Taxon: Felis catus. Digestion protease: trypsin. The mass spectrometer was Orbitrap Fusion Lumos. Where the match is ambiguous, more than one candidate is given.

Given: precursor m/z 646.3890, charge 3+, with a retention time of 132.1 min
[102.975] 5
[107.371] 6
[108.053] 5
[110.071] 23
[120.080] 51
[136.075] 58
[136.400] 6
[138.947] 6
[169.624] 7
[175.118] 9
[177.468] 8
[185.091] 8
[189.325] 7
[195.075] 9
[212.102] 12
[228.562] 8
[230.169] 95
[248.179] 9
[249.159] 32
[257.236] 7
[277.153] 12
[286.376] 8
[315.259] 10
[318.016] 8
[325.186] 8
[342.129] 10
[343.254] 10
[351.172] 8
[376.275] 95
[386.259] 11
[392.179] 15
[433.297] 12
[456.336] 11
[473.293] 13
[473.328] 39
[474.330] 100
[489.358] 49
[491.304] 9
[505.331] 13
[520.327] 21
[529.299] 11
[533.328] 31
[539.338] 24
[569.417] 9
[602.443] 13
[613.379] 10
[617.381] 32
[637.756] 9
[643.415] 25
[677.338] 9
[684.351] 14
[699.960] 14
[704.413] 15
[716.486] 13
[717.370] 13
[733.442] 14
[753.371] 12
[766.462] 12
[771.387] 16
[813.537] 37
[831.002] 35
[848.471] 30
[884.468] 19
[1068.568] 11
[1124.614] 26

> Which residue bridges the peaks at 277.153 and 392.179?
The gap comes to 115.026. The residue that fits is aspartate (D), residue mass 115.027.

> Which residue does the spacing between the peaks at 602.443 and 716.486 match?
A residue mass of 114.043, that of asparagine (N), matches the observed gap of 114.043.

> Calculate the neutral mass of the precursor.
1936.145 Da, obtained as 3 × (m/z − 1.00728).

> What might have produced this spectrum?
YLDFLK[TMT6plex]DPNLIK[TMT6plex]
Assignment confidence: 99%

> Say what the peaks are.
ion	m/z
cleaved tag	230.169
y1	376.275
immonium Y	136.075
immonium F	120.080
y2	489.358
y5	813.537
y10++	831.002
a2	249.159
b7	1124.614
y7++	643.415
b3	392.179
internal DFLK[TMT6plex]	733.442
y8++	699.960
y3	602.443
y4	716.486
b2	277.153
internal PNL	325.186